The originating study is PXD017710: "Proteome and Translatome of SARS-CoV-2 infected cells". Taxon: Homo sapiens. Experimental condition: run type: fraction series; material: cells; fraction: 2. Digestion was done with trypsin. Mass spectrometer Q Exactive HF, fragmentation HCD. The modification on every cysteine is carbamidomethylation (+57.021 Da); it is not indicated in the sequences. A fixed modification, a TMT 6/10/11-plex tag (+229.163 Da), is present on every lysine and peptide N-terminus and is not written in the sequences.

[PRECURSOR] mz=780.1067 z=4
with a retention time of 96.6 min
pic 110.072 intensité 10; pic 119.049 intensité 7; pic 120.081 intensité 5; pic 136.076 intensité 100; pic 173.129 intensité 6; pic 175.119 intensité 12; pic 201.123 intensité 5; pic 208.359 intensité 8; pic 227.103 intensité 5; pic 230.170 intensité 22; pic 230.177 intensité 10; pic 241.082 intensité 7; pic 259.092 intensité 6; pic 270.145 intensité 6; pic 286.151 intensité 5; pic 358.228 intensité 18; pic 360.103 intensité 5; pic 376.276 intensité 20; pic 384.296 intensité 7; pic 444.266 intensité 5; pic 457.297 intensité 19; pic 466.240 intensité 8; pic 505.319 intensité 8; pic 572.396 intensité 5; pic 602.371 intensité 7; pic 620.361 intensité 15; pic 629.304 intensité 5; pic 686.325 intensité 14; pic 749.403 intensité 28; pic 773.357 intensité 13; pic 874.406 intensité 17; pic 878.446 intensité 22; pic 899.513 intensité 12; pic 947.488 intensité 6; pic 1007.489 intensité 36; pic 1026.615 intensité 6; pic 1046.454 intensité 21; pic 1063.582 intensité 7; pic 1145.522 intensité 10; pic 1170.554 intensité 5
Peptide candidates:
  QVYEEEYGSSLEDDVVGDTSGYYQR | 99%
Modified residues: only the fixed ones | Formula: C132[13C]4H198N31[15N]O52 | Calculated monoisotopic mass: 3116.3937 Da | Share of listed intensity explained: 75% | Order not shown by the fragments: G8-V15, G17-D18, Y23-Q24
Peak annotations:
pic 110.072 intensité 10 "?"; pic 119.049 intensité 7 "?"; pic 120.081 intensité 5 "?"; pic 136.076 intensité 100 "imm(Y)"; pic 173.129 intensité 6 "internal SL-28"; pic 175.119 intensité 12 "y1"; pic 201.123 intensité 5 "internal SL"; pic 208.359 intensité 8 "?"; pic 227.103 intensité 5 "?"; pic 230.170 intensité 22 "whole tag"; pic 230.177 intensité 10 "?"; pic 241.082 intensité 7 "internal EE-18"; pic 259.092 intensité 6 "internal EE"; pic 270.145 intensité 6 "?"; pic 286.151 intensité 5 "y2-17"; pic 358.228 intensité 18 "b1"; pic 360.103 intensité 5 "internal EDD"; pic 376.276 intensité 20 "?"; pic 384.296 intensité 7 "?"; pic 444.266 intensité 5 "?"; pic 457.297 intensité 19 "b2"; pic 466.240 intensité 8 "y3"; pic 505.319 intensité 8 "?"; pic 572.396 intensité 5 "?"; pic 602.371 intensité 7 "?"; pic 620.361 intensité 15 "b3"; pic 629.304 intensité 5 "y4"; pic 686.325 intensité 14 "y5"; pic 749.403 intensité 28 "b4"; pic 773.357 intensité 13 "y6"; pic 874.406 intensité 17 "y7"; pic 878.446 intensité 22 "b5"; pic 899.513 intensité 12 "?"; pic 947.488 intensité 6 "?"; pic 1007.489 intensité 36 "b6"; pic 1026.615 intensité 6 "?"; pic 1046.454 intensité 21 "y9"; pic 1063.582 intensité 7 "?"; pic 1145.522 intensité 10 "y10"; pic 1170.554 intensité 5 "b7"